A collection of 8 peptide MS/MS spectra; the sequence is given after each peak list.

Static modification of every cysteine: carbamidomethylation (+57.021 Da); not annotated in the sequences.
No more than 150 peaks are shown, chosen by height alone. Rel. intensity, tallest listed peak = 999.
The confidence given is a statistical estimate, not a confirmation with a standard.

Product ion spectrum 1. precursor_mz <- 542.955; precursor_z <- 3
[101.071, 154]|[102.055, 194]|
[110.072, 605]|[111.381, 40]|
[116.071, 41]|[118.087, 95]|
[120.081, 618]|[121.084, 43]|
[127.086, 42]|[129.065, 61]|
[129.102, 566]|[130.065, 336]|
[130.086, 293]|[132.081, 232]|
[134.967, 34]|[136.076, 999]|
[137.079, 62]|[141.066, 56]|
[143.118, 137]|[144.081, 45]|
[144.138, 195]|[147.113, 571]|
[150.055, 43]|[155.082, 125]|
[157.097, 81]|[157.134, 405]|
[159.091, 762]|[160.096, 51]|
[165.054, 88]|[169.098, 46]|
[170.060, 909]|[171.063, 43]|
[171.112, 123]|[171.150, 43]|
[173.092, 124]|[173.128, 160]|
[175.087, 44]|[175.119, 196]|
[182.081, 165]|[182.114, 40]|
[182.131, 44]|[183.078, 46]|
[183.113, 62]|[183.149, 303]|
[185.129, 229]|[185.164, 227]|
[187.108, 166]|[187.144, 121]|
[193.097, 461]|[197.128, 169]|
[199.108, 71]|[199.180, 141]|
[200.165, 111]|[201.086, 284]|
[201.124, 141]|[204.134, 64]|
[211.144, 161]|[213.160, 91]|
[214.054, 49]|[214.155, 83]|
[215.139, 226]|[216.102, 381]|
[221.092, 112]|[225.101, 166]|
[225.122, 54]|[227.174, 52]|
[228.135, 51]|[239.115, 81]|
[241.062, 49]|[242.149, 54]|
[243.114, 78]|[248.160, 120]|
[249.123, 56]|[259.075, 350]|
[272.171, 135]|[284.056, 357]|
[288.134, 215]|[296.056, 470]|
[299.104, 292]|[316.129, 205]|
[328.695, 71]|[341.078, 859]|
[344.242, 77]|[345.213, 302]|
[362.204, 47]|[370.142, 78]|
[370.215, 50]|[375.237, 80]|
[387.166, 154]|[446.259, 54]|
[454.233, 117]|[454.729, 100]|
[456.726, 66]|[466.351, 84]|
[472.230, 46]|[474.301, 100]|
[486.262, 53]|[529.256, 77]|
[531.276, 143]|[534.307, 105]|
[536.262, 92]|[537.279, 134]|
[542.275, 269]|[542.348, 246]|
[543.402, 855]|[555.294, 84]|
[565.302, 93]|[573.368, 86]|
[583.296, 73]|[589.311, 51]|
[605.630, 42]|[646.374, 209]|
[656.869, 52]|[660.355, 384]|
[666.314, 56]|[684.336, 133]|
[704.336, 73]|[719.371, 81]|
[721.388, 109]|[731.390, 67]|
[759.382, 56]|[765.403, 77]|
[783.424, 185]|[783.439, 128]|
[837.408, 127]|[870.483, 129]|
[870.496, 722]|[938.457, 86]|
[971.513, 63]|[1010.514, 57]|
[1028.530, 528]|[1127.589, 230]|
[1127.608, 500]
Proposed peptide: WEAIVGSTHSLTPTK [secure]
Peak identities:
immonium E 102.06
immonium H 110.07
y2-NH3²⁺ 116.07
y1-H2O 129.10
y1-NH3 130.09
y1 147.11
immonium W 159.09
immonium W iso1 160.10
y2 248.16
a2 288.13
b2 316.13
y3 345.21
b3 387.17
y4 446.26
y9²⁺ 486.26
prec-NH3³⁺ 537.28
y11-H2O²⁺ 555.29
y6 646.37
y7 783.44
y9 971.51
y10 1028.53
y11 1127.61

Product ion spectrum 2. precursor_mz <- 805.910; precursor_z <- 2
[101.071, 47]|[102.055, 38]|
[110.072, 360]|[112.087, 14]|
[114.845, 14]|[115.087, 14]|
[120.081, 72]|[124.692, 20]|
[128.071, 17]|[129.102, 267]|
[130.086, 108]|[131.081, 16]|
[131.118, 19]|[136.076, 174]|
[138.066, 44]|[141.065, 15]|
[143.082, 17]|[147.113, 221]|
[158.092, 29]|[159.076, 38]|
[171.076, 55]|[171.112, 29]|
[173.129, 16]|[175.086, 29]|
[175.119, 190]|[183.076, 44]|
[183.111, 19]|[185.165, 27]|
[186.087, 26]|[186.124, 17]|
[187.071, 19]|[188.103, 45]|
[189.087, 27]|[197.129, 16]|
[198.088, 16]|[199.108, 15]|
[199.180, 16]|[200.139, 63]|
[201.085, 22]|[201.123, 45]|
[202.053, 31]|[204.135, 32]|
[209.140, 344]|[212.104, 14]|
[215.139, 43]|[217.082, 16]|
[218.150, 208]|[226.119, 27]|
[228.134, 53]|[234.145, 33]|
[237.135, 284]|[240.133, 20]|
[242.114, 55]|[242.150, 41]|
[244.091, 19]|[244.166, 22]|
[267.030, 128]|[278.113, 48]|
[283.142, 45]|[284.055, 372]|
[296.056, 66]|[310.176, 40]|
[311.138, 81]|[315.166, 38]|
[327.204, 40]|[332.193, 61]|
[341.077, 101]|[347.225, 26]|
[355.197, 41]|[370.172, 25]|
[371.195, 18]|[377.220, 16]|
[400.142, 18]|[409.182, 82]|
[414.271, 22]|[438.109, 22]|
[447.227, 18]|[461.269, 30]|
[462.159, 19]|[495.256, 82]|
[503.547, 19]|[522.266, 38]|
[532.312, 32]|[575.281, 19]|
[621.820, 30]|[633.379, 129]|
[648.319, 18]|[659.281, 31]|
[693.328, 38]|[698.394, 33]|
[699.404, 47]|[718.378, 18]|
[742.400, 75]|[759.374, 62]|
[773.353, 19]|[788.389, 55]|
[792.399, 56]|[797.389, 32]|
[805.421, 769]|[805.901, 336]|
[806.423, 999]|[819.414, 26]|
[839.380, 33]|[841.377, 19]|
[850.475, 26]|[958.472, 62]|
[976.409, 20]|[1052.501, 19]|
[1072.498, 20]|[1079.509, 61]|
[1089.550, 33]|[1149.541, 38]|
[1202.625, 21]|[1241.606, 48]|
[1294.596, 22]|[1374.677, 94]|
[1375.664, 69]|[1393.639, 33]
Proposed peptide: HVGDLGNVTADASGVAK [secure]
Peak identities:
immonium H 110.07
y1-H2O 129.10
y1-NH3 130.09
y1 147.11
y2-H2O 200.14
y2-NH3 201.12
a2 209.14
y2 218.15
int GVA 228.13
b2 237.14
int NVT 315.17
b4 409.18
b9²⁺ 447.23
y5 461.27
b5 522.27
y6 532.31
b7 693.33
y8 718.38
b8 792.40
prec-NH3²⁺ 797.39
y9 819.41
b11 1079.51
y12 1089.55
y13 1202.63
b14 1294.60
y15 1374.68

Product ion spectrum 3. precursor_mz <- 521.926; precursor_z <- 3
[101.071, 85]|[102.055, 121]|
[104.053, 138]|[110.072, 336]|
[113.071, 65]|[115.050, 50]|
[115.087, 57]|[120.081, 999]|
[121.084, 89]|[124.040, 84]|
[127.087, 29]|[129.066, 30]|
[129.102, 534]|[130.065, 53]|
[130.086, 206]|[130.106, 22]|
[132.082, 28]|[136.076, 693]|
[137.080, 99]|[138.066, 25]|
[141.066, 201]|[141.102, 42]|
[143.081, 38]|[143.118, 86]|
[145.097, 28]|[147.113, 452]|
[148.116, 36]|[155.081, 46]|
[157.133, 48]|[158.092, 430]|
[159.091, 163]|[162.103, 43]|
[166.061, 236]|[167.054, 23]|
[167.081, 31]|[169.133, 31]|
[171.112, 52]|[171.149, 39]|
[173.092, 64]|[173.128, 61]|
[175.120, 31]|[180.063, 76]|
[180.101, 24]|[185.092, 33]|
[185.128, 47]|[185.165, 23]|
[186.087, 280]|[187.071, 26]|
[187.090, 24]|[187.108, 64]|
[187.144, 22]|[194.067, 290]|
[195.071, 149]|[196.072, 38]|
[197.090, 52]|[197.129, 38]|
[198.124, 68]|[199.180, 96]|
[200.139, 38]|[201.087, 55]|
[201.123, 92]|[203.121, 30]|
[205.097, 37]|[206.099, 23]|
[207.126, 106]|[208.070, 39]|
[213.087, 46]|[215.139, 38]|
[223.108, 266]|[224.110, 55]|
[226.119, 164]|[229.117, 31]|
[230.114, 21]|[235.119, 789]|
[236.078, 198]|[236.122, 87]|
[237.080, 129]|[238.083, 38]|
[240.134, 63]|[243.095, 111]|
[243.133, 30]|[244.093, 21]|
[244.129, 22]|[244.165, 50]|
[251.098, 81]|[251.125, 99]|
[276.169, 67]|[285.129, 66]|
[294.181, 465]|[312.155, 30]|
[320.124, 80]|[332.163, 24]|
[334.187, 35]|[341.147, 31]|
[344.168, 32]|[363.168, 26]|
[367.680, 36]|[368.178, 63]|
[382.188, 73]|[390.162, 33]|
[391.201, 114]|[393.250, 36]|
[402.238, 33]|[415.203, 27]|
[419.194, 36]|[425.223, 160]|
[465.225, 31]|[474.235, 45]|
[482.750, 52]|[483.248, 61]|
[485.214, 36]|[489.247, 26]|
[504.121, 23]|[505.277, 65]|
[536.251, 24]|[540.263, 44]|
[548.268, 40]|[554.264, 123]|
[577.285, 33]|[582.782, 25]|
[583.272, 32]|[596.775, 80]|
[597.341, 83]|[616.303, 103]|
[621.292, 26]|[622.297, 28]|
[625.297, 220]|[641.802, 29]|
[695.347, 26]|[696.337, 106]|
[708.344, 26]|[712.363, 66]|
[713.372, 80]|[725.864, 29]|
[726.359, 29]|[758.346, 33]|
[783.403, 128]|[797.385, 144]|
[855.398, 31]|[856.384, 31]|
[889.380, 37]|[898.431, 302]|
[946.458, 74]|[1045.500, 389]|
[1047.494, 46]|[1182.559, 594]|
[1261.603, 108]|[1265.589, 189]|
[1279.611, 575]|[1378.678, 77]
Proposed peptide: NAVPHFTTAAEMFK [secure]
Peak identities:
immonium E 102.06
immonium M 104.05
immonium H 110.07
int AA-CO 115.09
immonium F 120.08
immonium F iso1 121.08
y1-H2O 129.10
y1-NH3 130.09
y1-H2O iso1 130.11
int AA 143.08
int AV-CO 143.12
int TA-CO 145.10
y1 147.11
y1 iso1 148.12
int TA-H2O 155.08
a2 158.09
int VP-CO 169.13
int AV 171.11
int TA 173.09
b2 186.09
b2 iso1 187.09
int VP 197.13
int AE 201.09
int PH-CO 207.13
int TAA-H2O 226.12
int PH 235.12
int PH iso1 236.12
int TAA 244.13
y2-H2O 276.17
y2 294.18
int VPH 334.19
int PHF 382.19
y3 425.22
y4-H2O 536.25
y4 554.26
y10-H2O²⁺ 582.78
y10-NH3²⁺ 583.27
y5 625.30
y6 696.34
y7 797.39
y8 898.43
y9 1045.50
y10 1182.56
y11-H2O 1261.60
y11 1279.61
y12 1378.68

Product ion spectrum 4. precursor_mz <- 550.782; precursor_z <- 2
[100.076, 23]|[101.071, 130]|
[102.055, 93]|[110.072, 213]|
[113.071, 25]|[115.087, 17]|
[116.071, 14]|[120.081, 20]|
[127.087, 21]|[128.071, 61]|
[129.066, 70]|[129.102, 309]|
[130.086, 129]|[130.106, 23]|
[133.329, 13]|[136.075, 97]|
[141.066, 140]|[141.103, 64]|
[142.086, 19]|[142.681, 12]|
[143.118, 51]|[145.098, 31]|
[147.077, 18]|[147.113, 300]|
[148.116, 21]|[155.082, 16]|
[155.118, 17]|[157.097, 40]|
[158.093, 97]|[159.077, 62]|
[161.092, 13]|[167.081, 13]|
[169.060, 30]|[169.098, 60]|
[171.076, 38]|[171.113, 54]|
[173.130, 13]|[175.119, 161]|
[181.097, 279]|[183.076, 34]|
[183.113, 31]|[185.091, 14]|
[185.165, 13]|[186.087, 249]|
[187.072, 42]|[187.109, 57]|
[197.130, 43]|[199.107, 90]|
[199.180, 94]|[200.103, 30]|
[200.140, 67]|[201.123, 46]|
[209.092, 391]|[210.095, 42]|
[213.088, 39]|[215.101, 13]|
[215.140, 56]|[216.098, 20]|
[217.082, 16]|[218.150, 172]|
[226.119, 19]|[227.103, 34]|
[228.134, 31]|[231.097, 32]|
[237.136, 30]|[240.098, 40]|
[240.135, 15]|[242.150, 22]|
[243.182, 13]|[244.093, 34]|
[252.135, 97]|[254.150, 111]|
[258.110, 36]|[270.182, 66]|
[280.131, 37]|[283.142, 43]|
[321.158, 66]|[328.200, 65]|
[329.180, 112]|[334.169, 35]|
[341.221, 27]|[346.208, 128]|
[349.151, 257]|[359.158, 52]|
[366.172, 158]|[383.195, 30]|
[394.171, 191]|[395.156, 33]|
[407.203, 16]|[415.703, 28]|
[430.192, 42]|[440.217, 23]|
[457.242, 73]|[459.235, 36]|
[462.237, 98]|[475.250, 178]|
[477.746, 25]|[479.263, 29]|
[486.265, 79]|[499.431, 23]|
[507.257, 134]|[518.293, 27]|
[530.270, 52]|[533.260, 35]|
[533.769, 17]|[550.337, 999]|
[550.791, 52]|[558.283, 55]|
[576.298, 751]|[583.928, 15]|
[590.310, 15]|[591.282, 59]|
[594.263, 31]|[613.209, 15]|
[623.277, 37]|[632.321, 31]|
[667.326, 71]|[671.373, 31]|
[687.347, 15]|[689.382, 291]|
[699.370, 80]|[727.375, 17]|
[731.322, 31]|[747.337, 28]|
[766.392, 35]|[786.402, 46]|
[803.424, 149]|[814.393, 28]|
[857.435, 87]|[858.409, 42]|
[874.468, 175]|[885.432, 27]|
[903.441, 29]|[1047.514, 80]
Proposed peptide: EPANITEQAK [secure]
Peak identities:
immonium Q 101.07
a1 102.06
y1-H2O 129.10
y1-NH3 130.09
y1-H2O iso1 130.11
int PA-CO 141.10
y1 147.11
y1 iso1 148.12
int AN-CO 158.09
int PA 169.10
int AN 186.09
int IT-H2O 197.13
a2 199.11
int QA 200.10
y2-H2O 200.14
y2-NH3 201.12
b2-H2O 209.09
b2-H2O iso1 210.10
int TE-H2O 213.09
int IT 215.14
y2 218.15
b2 227.10
int NI 228.13
int TE 231.10
int EQ-H2O 240.10
int EQ 258.11
b3-H2O 280.13
int PAN 283.14
y3-H2O 328.20
y3-NH3 329.18
y3 346.21
int TEQ 359.16
b4-H2O 394.17
b4-NH3 395.16
int TEQA 430.19
y4-H2O 457.24
y4 475.25
y9-NH3²⁺ 477.75
y9²⁺ 486.27
b5-H2O 507.26
y5-H2O 558.28
y5 576.30
y6-H2O 671.37
y6 689.38
y7-NH3 786.40
y7 803.42
y8-NH3 857.44
y8 874.47

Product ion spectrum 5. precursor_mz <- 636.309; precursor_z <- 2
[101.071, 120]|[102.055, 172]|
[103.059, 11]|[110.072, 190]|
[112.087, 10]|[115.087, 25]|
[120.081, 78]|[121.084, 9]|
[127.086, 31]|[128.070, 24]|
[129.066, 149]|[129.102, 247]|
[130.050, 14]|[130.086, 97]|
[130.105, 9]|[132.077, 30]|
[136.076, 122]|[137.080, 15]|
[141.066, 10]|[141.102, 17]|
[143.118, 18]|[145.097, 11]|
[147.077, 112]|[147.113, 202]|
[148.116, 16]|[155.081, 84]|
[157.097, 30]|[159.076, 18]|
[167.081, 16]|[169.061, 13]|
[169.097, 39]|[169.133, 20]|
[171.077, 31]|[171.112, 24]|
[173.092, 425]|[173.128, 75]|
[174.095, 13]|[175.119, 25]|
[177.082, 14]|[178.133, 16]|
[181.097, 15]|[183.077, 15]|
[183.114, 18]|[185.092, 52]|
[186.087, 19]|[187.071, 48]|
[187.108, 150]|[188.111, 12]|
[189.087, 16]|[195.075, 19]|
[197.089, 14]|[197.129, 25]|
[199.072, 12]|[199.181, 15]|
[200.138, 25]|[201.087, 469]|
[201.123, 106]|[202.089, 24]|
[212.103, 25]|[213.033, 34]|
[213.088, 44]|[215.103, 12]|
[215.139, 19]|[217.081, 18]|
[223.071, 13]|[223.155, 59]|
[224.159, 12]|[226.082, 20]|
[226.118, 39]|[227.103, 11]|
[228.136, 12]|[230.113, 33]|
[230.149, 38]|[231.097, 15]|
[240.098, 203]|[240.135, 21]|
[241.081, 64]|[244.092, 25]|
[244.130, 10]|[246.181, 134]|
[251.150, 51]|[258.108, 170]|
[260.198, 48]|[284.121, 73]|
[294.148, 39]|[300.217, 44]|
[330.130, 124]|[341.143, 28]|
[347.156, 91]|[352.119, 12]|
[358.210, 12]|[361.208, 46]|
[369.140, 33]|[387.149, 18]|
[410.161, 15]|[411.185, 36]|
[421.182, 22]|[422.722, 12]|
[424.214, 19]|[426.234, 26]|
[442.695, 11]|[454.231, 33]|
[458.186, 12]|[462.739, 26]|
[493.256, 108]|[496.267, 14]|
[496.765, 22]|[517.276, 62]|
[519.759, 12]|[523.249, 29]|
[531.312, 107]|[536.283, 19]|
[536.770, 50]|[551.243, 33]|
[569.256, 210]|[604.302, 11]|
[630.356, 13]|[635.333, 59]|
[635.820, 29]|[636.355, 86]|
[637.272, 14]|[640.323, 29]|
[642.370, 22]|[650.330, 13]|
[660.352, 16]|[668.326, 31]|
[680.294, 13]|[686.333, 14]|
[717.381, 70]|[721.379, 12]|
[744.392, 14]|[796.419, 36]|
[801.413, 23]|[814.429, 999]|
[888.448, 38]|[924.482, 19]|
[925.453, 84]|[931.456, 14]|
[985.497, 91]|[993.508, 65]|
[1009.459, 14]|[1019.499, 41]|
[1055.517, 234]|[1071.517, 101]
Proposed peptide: AEEQPGEGLDVK [secure]
Peak identities:
immonium Q 101.07
immonium E 102.06
immonium E iso1 103.06
y1-H2O 129.10
y1-NH3 130.09
y1-H2O iso1 130.11
y1 147.11
y1 iso1 148.12
a2 173.09
a2 iso1 174.10
b2-H2O 183.08
b2 201.09
b2 iso1 202.09
int GEG-H2O 226.08
int GEG 244.09
y2 246.18
int PGE 284.12
b3 330.13
int PGEG 341.14
y3 361.21
int EEQ-H2O 369.14
int EEQ 387.15
int PGEGL 454.23
b4 458.19
y9-H2O²⁺ 462.74
y5 531.31
int PGEGLD 569.26
y6 660.35
y7 717.38
y8-H2O 796.42
y8 814.43
y9-H2O 924.48
y9-NH3 925.45

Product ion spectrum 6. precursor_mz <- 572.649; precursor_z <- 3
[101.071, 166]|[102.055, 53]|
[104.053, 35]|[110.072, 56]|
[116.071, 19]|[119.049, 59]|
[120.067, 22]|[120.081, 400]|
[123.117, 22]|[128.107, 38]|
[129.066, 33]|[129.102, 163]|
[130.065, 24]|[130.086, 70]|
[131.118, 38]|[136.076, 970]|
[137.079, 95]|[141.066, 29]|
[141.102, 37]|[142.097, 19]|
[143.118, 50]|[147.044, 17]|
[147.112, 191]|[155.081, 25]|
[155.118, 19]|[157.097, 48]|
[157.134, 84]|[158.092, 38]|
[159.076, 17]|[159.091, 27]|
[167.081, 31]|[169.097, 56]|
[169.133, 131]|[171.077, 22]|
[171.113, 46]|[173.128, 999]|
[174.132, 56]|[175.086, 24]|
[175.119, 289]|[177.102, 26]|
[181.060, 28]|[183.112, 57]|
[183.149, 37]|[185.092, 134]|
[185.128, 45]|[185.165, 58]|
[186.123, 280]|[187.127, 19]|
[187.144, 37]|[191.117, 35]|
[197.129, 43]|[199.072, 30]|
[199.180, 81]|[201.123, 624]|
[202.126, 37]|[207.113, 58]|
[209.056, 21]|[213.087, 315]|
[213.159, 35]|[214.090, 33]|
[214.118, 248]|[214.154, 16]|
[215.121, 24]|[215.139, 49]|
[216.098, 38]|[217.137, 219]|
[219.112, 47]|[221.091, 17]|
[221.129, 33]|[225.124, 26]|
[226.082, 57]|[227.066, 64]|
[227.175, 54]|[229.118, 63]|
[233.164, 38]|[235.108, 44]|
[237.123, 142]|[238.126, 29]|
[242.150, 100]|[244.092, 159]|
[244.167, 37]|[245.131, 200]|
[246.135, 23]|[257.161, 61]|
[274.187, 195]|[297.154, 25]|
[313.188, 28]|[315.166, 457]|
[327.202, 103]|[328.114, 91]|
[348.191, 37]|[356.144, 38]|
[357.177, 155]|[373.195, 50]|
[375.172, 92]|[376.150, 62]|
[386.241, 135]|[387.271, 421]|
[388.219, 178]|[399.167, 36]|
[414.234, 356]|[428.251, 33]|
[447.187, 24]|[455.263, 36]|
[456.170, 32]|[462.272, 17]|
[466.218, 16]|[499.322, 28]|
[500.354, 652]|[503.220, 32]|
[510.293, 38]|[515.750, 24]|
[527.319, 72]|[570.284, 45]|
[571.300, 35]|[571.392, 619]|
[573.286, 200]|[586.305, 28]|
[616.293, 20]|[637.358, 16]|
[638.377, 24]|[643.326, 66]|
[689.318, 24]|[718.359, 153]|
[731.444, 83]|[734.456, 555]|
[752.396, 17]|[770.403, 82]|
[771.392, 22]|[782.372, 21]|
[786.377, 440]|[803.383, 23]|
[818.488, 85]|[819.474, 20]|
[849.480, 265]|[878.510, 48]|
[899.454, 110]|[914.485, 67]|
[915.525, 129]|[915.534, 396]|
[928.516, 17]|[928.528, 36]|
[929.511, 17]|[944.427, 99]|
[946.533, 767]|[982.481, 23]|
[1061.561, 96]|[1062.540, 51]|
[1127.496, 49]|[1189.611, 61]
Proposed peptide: TVNVLQDPDYALIVR [secure]
Peak identities:
immonium Q 101.07
immonium Y 136.08
immonium Y iso1 137.08
int AL-CO 157.13
y1-NH3 158.09
a2 173.13
a2 iso1 174.13
y1 175.12
b2-H2O 183.11
int DP-CO 185.09
int AL 185.13
int VL-CO 185.17
int VN-CO 186.12
int VN-CO iso1 187.13
int LI-CO 199.18
b2 201.12
b2 iso1 202.13
int YA-CO 207.11
int DP 213.09
int VL 213.16
int DP iso1 214.09
int VN 214.12
int LQ-CO 214.15
int VN iso1 215.12
int QD-CO 216.10
int LI 227.18
int YA 235.11
int LQ 242.15
int QD 244.09
y2-NH3 257.16
y2 274.19
b3-H2O 297.15
int VNV 313.19
b3 315.17
int NVL 327.20
int DPD 328.11
int YAL 348.19
int LQD 357.18
int PDY 376.15
a4 386.24
y3 387.27
b4 414.23
int PDYA 447.19
int NVLQ 455.26
int QDPD 456.17
a5 499.32
y4 500.35
b5-NH3 510.29
b5 527.32
y10-H2O²⁺ 586.31
y6 734.46
b7-H2O 752.40
b7 770.40
y7 849.48
y8-H2O 928.53
y8-NH3 929.51
y8 946.53
b9 982.48
y9 1061.56
y10 1189.61

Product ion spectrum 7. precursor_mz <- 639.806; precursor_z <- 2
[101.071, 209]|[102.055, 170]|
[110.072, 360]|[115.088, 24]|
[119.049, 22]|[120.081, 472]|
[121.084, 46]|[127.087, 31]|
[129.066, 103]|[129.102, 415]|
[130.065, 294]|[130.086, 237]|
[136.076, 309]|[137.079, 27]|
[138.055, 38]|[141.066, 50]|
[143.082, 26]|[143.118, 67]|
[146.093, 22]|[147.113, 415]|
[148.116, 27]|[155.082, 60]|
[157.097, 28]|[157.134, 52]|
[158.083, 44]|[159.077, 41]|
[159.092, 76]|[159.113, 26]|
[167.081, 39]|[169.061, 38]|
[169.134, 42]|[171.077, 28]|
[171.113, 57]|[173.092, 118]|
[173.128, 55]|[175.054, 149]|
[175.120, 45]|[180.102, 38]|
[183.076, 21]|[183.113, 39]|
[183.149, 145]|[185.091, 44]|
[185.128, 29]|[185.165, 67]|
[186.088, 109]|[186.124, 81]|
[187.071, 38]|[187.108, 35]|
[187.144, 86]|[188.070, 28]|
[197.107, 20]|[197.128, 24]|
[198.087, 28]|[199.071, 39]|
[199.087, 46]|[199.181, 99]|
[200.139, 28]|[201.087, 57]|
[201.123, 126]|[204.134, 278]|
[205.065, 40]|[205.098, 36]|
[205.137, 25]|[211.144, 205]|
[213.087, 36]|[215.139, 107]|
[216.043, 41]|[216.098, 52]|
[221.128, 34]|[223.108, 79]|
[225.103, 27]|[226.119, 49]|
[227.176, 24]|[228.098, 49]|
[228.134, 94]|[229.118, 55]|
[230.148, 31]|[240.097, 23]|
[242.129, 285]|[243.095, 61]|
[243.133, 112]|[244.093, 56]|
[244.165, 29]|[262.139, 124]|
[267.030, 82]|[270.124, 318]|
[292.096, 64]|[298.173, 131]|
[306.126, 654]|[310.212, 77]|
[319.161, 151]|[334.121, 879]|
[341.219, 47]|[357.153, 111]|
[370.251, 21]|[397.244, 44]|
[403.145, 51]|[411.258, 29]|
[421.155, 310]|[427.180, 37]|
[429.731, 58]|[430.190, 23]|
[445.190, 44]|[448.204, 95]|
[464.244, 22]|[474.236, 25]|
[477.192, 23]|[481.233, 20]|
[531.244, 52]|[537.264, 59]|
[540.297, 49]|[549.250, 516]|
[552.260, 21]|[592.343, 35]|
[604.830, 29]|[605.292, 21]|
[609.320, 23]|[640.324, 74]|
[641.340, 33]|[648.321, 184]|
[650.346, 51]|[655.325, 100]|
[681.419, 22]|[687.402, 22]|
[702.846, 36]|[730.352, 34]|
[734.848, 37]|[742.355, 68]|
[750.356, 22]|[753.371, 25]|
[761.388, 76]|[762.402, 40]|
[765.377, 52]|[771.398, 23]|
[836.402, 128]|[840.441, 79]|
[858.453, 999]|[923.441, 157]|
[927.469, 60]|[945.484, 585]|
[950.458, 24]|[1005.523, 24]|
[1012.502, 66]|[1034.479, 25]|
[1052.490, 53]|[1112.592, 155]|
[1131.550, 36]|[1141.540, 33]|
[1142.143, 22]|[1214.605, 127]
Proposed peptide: M(+15.99)WSPLVTEDGK [secure]
Peak identities:
immonium E 102.06
y1-H2O 129.10
y1-NH3 130.09
y1 147.11
y1 iso1 148.12
int SP-CO 157.10
immonium W 159.09
int SP-H2O 167.08
int VT-CO 173.13
int VT-H2O 183.11
int PL-CO 183.15
int SP 185.09
y2-H2O 186.12
y2-NH3 187.11
int VT 201.12
y2 204.13
y2 iso1 205.14
int PL 211.14
b2-CH4SO 270.12
int SPL 298.17
a2 306.13
int PLV 310.21
y3 319.16
b2 334.12
b3-CH4SO 357.15
int SPLV 397.24
b3-H2O 403.15
int PLVT 411.26
b3 421.16
y8²⁺ 429.73
y4-H2O 430.19
int VTED 445.19
y4 448.20
y9-H2O²⁺ 464.24
y5-H2O 531.24
y5 549.25
y6 648.32
int PLVTED 655.33
b6 730.35
y8-H2O 840.44
y8 858.45
y9-H2O 927.47
y9 945.48

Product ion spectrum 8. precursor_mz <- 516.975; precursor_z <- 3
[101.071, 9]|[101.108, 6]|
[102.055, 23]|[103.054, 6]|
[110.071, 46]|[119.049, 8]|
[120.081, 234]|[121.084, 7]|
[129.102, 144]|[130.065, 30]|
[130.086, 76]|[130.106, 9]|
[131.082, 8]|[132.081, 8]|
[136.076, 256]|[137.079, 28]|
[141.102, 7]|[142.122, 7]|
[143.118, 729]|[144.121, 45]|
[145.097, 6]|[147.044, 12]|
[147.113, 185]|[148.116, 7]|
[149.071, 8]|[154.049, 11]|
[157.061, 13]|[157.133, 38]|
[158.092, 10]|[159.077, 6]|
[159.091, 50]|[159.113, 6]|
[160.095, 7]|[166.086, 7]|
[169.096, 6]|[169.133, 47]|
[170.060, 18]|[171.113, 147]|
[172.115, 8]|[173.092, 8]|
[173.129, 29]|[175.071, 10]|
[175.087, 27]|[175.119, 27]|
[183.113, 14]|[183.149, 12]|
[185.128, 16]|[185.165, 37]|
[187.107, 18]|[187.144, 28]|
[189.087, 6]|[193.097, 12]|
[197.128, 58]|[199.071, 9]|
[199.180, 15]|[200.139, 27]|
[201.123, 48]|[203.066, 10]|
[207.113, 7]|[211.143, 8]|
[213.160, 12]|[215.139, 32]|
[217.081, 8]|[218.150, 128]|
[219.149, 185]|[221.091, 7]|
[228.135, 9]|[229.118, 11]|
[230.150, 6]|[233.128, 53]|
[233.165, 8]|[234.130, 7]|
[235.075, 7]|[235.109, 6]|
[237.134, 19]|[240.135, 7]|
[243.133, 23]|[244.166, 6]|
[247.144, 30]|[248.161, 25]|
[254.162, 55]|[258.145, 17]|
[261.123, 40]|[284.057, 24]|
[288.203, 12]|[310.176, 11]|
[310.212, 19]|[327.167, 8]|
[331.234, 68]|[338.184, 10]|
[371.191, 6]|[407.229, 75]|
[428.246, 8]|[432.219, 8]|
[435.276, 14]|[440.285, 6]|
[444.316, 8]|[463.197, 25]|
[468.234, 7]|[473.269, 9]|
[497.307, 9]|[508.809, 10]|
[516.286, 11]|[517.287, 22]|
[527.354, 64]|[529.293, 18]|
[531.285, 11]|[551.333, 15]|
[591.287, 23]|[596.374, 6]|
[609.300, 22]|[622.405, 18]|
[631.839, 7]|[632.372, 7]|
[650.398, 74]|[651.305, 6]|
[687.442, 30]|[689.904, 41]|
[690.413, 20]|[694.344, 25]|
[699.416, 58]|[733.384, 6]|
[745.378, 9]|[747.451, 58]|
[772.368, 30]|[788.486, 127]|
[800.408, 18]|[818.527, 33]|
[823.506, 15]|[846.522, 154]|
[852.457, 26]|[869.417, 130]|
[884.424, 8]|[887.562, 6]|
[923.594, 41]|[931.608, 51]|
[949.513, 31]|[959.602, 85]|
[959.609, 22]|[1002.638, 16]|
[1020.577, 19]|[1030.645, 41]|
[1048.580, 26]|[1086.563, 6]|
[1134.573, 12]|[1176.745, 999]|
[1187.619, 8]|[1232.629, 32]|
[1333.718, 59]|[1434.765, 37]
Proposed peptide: GISDPRPLSVPVIAK [secure]
Peak identities:
immonium K 101.11
y1-H2O 129.10
y1-NH3 130.09
y1-H2O iso1 130.11
a2 143.12
a2 iso1 144.12
y1 147.11
y1 iso1 148.12
int IA-CO 157.13
int SV-CO 159.11
int SV-H2O 169.10
int VP-CO 169.13
b2 171.11
b2 iso1 172.12
int SD-CO 175.07
int PL-CO 183.15
int IA 185.13
int VI-CO 185.17
int SV 187.11
int VP 197.13
y2-H2O 200.14
y2-NH3 201.12
int SD 203.07
int PL 211.14
int VI 213.16
y2 218.15
a3 230.15
b3-H2O 240.14
int PR 254.16
b3 258.15
int PVI 310.21
y3 331.23
y5 527.35
int PRPLS 551.33
b6-NH3 609.30
int PRPLSV 650.40
y13²⁺ 689.90
y9 923.59
y11 1176.75

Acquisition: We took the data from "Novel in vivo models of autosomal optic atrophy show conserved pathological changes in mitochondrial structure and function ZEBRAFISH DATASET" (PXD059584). The origin of the sample is Danio rerio. 25 larval heads lysed in LYSE buffer with beads and sonication; iST kit (PreOmics) digestion; C18 nano-LC (Ultimate 3000 RSLCnano) on Q Exactive, HCD; MaxQuant label-free quantification. The protease here was trypsin. Acquisition instrument: Q Exactive. The peak lists were processed by MaxQuant, which moves fragments of known charge to their 1+ m/z.